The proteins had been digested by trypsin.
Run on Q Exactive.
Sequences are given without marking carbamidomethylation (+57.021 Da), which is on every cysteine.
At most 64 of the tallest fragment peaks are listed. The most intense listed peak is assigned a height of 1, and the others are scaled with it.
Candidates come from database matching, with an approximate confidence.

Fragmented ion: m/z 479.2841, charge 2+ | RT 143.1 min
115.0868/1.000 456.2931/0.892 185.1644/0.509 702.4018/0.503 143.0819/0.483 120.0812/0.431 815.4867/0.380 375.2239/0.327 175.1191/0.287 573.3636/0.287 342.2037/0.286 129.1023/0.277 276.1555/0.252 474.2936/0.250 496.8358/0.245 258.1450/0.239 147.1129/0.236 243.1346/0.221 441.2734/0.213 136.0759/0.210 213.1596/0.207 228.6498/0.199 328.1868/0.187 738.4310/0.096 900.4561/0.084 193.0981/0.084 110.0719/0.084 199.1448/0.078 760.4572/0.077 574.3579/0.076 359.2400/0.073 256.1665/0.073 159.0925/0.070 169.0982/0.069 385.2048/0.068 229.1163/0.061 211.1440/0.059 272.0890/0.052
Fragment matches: 147.1129 (y1) | 276.1555 (y2) | 375.2239 (y3) | 474.2936 (y4) | 573.3636 (y5) | 702.4018 (y6) | 815.4867 (y7) | 143.0819 (b1) | 256.1665 (b2) | 385.2048 (b3) | 129.1023 (y1-H2O) | 258.1450 (y2-H2O) | 115.0868 (a1) | 199.1448 (internal VV) | 229.1163 (internal EV) | 243.1346 (internal LE) | 328.1868 (internal EVV) | 342.2037 (internal LEV) | 441.2734 (internal LEVV)
Potential peptides:
1. (carb)-VLEVVVEK - fairly high, 85%
Precursor mass error: -0.6 ppm
Intensity explained: 59%
Bond coverage: 7 of 7
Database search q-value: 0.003